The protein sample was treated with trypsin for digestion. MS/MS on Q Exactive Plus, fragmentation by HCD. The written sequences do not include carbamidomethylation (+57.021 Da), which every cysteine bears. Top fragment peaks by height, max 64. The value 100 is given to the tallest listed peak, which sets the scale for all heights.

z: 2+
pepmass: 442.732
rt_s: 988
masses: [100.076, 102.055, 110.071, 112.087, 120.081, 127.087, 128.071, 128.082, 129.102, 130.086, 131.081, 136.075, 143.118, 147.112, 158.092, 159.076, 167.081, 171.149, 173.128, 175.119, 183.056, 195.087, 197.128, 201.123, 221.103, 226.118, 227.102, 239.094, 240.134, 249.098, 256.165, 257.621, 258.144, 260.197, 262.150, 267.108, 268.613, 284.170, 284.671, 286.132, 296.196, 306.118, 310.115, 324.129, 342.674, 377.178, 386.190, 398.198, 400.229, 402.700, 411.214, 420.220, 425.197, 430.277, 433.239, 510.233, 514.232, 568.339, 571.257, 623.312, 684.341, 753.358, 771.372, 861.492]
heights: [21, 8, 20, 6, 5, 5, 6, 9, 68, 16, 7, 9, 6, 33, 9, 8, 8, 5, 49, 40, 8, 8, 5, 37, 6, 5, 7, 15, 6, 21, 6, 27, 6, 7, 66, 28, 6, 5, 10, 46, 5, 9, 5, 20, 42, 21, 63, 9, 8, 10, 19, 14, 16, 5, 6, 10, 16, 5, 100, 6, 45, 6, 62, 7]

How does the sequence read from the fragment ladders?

Precursor m/z 442.732, charge 2+, neutral mass 883.449 Da.

Start at 19.018 (water plus a proton) and follow the y series from the C-terminus:
y1 175.119: +156.101 = R
y2 262.150: +87.031 = S
y3 377.178: +115.028 = D
y4 514.232: +137.054 = H
y5 571.257: +57.025 = G
y6 684.341: +113.084 = L/I
y7 771.372: +87.031 = S
Last y ion to MH+: 113.08 = L/I

b ions, from the N-terminus, starting at a proton (1.007):
b2 201.123: +200.116 = a gap that fits L/I + S, or T + V (order open)
b ion 623.312: +422.189 = a stretch that the mass alone does not identify
What remains between the final b ion and the whole peptide (MH+, less water)? 243.13 = a gap that fits D + K, or R + S (order open)

Matched to ISIGHDSR, 883.451 Da calc. Note that the steps do not separate L from I.

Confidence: 99%
Matched peaks: 175.119: y1, 262.150: y2, 377.178: y3, 514.232: y4, 257.621: y4++, 571.257: y5, 286.132: y5++, 684.341: y6, 342.674: y6++, 771.372: y7, 386.190: y7++, 201.123: b2, 623.312: b6, 158.092: y1-NH3, 753.358: y7-H2O, 296.196: b3-H2O, 173.128: a2, 195.087: internal GH, 240.134: internal SIG-H2O, 258.144: internal SIG, 310.115: internal GHD, 110.071: immonium H, 112.087: immonium R-NH3